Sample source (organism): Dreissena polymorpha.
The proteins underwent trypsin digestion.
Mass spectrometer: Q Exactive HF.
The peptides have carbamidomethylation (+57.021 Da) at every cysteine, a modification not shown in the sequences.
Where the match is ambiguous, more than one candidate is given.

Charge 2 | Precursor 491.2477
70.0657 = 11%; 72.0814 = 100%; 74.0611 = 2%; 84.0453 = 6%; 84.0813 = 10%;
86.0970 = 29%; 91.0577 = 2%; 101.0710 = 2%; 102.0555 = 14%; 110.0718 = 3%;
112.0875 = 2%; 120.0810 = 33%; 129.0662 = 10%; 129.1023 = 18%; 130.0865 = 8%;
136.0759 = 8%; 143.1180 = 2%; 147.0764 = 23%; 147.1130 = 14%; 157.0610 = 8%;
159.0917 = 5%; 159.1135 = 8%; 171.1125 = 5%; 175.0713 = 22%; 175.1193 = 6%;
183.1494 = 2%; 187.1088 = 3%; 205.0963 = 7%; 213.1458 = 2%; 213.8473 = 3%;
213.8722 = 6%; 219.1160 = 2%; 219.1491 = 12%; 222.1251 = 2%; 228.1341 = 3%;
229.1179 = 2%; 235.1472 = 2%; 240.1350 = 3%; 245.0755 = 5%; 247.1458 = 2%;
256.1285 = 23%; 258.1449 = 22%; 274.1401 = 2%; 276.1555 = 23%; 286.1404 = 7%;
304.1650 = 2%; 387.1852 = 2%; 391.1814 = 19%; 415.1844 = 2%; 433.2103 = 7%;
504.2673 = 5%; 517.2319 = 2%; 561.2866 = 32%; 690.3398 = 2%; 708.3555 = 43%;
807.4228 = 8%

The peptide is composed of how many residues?
Peptide length = 9 residues.

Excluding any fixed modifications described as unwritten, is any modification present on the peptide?
No modification to report.

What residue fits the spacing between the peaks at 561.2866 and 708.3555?
Difference 147.0689, in line with phenylalanine (F) (residue mass 147.0684).

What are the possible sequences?
SSVFGLDEK 99%

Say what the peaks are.
72.0814 -> immonium V, 84.0453 -> immonium E-H2O, 84.0813 -> immonium K-NH3, 86.0970 -> immonium L/I, 102.0555 -> immonium E, 120.0810 -> immonium F, 129.1023 -> y1-H2O, 130.0865 -> y1-NH3, 143.1180 -> internal-GL-CO, 147.0764 -> a2, 147.1130 -> y1, 157.0610 -> b2-H2O, 159.1135 -> internal-SV-CO, 171.1125 -> internal-GL, 175.0713 -> b2, 187.1088 -> internal-SV, 205.0963 -> internal-FG, 219.1491 -> internal-VF-CO, 229.1179 -> internal-LD, 245.0755 -> internal-DE, 247.1458 -> internal-VF, 256.1285 -> b3-H2O, 258.1449 -> y2-H2O, 274.1401 -> b3, 276.1555 -> y2, 286.1404 -> internal-GLD, 304.1650 -> internal-VFG, 391.1814 -> y3, 415.1844 -> internal-GLDE, 433.2103 -> internal-FGLD, 504.2673 -> y4, 561.2866 -> y5, 690.3398 -> y6-H2O, 708.3555 -> y6, 807.4228 -> y7

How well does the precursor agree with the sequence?
The theoretical m/z is 491.2480, which gives an error of -0.6 ppm.